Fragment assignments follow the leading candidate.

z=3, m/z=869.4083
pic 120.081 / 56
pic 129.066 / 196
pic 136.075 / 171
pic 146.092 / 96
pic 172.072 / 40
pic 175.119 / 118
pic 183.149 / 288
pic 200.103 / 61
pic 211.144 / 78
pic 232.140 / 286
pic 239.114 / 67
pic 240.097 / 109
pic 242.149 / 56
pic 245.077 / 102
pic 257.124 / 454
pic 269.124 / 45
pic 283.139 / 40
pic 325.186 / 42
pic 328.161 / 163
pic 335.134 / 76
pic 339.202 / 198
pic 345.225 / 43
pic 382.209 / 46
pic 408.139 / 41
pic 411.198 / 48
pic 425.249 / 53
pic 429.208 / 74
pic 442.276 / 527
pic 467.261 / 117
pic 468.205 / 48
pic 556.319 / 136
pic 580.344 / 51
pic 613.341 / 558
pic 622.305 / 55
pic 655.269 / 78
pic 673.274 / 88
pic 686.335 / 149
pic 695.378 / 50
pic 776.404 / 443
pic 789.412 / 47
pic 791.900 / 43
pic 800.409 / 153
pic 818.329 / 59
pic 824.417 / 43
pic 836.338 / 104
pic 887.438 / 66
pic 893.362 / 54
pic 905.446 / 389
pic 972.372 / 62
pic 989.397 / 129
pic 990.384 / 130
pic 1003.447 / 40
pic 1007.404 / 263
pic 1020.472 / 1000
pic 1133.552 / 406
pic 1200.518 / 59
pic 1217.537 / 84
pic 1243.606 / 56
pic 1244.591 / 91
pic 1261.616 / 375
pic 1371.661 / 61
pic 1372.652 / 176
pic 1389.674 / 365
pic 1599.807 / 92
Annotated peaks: 175.119 -> y1 +R, 232.140 -> y2 +G, 345.225 -> y3 +I, 442.276 -> y4 +P, 556.319 -> y5 +N, 613.341 -> y6 +G, 776.404 -> y7 +Y, 905.446 -> y8 +E, 1020.472 -> y9 +D, 1133.552 -> y10 +L, 1261.616 -> y11 +Q, 1389.674 -> y12 +Q, 1599.807 -> y14 +PI, 800.409 -> y14^2, 129.066 -> b2 +GA, 257.124 -> b3 +Q, 328.161 -> b4 +A, 429.208 -> b5 +T, 673.274 -> b7 +DE, 836.338 -> b8 +Y, 893.362 -> b9 +G, 1007.404 -> b10 +N, 1217.537 -> b12 +PI, 425.249 -> y4-NH3, 887.438 -> y8-H2O, 1003.447 -> y9-NH3, 1243.606 -> y11-H2O, 1244.591 -> y11-NH3, 622.305 -> y11-H2O^2, 1371.661 -> y12-H2O, 1372.652 -> y12-NH3, 686.335 -> y12-H2O^2, 791.900 -> y14-NH3^2, 239.114 -> b3-H2O, 240.097 -> b3-NH3, 411.198 -> b5-H2O, 655.269 -> b7-H2O, 818.329 -> b8-H2O, 989.397 -> b10-H2O, 990.384 -> b10-NH3, 1200.518 -> b12-NH3, 172.072 -> internal GN, 183.149 -> internal PI-CO, 200.103 -> internal AQ, 211.144 -> internal PI, 242.149 -> internal IQ, 245.077 -> internal DE, 269.124 -> internal GNP, 325.186 -> internal NPI, 335.134 -> internal YGN, 339.202 -> internal PIQ, 382.209 -> internal GNPI, 408.139 -> internal DEY, 467.261 -> internal PIQQ, 580.344 -> internal PIQQL, 136.075 -> immonium Y
Possible sequences: {"GAQATDEYGNPIQQLDEYGNPIGR": 0.99}
Formula: C111H168N32O41; Explained intensity: 95%; Bond coverage: 20 of 23; Neutral mass: 2605.203 Da; Order not fixed by the main ion series: G1-A2, D6-E7, P11-I12

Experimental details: The sample: organism: Brassica napus; material: rapeseed protein isolate; extract: alkaline extraction, acid precipitation, soluble at pH 7.2, ultrafiltration 3 kDa. The proteins were cleaved with trypsin. MS2 spectra: HCD, acquired on Orbitrap Exploris 480.